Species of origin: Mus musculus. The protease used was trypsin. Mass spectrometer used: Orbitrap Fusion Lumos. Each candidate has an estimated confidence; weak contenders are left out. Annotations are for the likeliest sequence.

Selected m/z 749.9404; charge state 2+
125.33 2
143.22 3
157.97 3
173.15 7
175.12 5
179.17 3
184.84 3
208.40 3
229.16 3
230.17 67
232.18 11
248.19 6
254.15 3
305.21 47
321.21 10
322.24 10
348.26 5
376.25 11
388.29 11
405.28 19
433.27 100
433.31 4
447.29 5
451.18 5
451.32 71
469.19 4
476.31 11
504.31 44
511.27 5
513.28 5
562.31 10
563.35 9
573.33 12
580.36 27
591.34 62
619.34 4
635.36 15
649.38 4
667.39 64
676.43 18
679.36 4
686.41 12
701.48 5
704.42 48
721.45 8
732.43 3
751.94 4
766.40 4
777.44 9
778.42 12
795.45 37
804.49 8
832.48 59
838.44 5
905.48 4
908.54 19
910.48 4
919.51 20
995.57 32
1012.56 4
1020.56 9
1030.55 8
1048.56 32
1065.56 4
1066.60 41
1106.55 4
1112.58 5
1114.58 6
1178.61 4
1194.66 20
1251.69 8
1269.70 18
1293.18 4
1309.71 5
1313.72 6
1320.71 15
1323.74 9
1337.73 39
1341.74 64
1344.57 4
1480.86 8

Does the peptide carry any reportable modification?
Yes. Modification entry: a TMTpro tag on the N-terminus and a TMTpro tag on K8.

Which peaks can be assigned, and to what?
451.32 -> y1, 580.36 -> y2, 667.39 -> y3, 795.45 -> y4, 908.54 -> y5, 995.57 -> y6, 1066.60 -> y7, 433.27 -> b1, 504.31 -> b2, 591.34 -> b3, 704.42 -> b4, 832.48 -> b5, 919.51 -> b6, 1048.56 -> b7, 433.31 -> y1-H2O, 649.38 -> y3-H2O, 777.44 -> y4-H2O, 778.42 -> y4-NH3, 573.33 -> b3-H2O, 686.41 -> b4-H2O, 1030.55 -> b7-H2O, 405.28 -> a1, 476.31 -> a2, 563.35 -> a3, 676.43 -> a4, 804.49 -> a5, 1020.56 -> a7, 305.21 -> intact tag

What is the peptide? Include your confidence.
[TMTpro]-QASLQSEK[TMTpro]
ID confidence: very strong
Could also be: none

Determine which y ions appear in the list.
y1, y2, y3, y4, y5, y6 and y7.

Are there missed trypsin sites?
No missed cleavages.

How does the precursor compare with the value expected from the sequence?
Since the calculated m/z is 749.9397, the error works out to +1.0 ppm.

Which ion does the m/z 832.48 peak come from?
At m/z 832.48: b5, corresponding to the first 5 residues (QASLQ), charge 1+.